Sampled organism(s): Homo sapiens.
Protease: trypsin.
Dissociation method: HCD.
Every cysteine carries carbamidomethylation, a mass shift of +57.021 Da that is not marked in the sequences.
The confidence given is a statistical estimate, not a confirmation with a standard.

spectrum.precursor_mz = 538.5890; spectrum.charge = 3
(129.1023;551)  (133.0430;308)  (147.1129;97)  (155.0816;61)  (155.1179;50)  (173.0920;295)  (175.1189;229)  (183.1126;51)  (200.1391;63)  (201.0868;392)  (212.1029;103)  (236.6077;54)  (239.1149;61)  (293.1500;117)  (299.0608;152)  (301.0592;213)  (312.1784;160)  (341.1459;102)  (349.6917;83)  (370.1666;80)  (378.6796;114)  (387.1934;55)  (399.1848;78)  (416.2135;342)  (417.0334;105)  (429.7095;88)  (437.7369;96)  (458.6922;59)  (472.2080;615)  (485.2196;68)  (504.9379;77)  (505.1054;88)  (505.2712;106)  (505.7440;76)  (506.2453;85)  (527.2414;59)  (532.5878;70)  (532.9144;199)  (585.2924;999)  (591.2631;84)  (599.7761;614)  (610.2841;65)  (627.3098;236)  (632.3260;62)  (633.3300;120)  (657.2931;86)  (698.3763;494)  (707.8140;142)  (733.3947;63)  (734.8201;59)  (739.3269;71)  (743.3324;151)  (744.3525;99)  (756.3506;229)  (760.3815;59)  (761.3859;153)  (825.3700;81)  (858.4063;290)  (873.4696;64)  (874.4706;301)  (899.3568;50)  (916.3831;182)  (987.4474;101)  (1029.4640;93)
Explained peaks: {"y1": 175.12, "y2": 312.18, "y3": 472.21, "y3^2": 236.61, "y4": 585.29, "y4^2": 293.15, "y5": 698.38, "y5^2": 349.69, "y6": 858.41, "y6^2": 429.71, "y7": 987.45, "y9^2": 599.78, "y10^2": 657.29, "y11^2": 707.81, "y12^2": 743.33, "b2": 200.14, "b4": 416.21, "b6": 627.31, "b7": 756.35, "b7^2": 378.68, "b8": 916.38, "b8^2": 458.69, "b9": 1029.46, "y7-18^2": 485.22, "y9-17^2": 591.26, "y12-17^2": 734.82, "b2-17": 183.11, "b4-17": 399.18, "b6-17": 610.28, "b7-17": 739.33, "b7-17^2": 370.17, "b8-17": 899.36, "parent-18^3": 532.59, "parent-17^3": 532.91, "int(AT-18)": 155.08, "int(AT)": 173.09, "int(PN)": 212.10, "int(PNE)": 341.15, "C(cam) immonium": 133.04}
Sequences that fit: {"KATDPNECIICHR": "99%"}
Chemical formula: C65H108N22O22S2; Matched intensity: 69%; Cleavages seen: 11 of 12; Taxon: Homo sapiens; Measured neutral mass: 1612.745 Da; Order not fixed by the main ion series: P5-N6